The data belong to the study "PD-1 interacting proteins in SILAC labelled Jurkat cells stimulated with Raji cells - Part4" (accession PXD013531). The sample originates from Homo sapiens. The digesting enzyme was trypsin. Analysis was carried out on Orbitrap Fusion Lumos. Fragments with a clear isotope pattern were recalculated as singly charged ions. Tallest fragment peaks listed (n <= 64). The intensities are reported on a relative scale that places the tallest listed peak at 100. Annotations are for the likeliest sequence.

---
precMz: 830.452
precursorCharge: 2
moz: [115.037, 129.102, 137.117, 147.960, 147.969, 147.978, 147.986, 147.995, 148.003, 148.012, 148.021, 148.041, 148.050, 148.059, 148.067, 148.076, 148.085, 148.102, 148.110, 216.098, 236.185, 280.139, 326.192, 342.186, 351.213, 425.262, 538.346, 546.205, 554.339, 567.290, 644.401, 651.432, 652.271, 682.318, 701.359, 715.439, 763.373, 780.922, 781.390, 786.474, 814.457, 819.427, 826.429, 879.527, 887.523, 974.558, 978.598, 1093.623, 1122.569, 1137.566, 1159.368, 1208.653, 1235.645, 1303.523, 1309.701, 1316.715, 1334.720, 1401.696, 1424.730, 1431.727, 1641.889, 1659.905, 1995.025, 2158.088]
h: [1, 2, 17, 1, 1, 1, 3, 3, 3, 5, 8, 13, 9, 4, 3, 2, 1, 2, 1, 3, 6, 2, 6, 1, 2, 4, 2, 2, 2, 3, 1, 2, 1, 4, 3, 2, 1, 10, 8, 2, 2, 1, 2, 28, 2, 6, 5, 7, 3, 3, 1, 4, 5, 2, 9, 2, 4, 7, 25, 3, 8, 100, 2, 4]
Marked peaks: {"326.192": "y3", "425.262": "y4", "538.346": "y5", "651.432": "y6", "879.527": "y8", "978.598": "y9", "1093.623": "y10", "1208.653": "y11", "1309.701": "y12", "1424.730": "y13", "780.922": "y14++", "236.185": "b2", "351.213": "b3", "567.290": "b5", "682.318": "b6", "781.390": "b7", "1122.569": "b10", "1235.645": "b11", "1334.720": "b12", "137.117": "y1-H2O", "763.373": "b7-H2O", "1316.715": "b12-H2O", "1659.905": "parent", "342.186": "internal PMI", "554.339": "internal PMILV"}
Potential peptides:
  VK[+8.0142]DTDDVPMILVGNK[+8.0142] | 0.99
Mods: a heavy SILAC label on K2 and a heavy SILAC label on K15 | Molecular formula: C59[13C]12H122N14[15N]4O24S | Calculated mass: 1658.8884 Da | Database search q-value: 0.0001 | Measured neutral mass: 1658.889 Da | Stretches of unproven order: P8-M9, G13-K15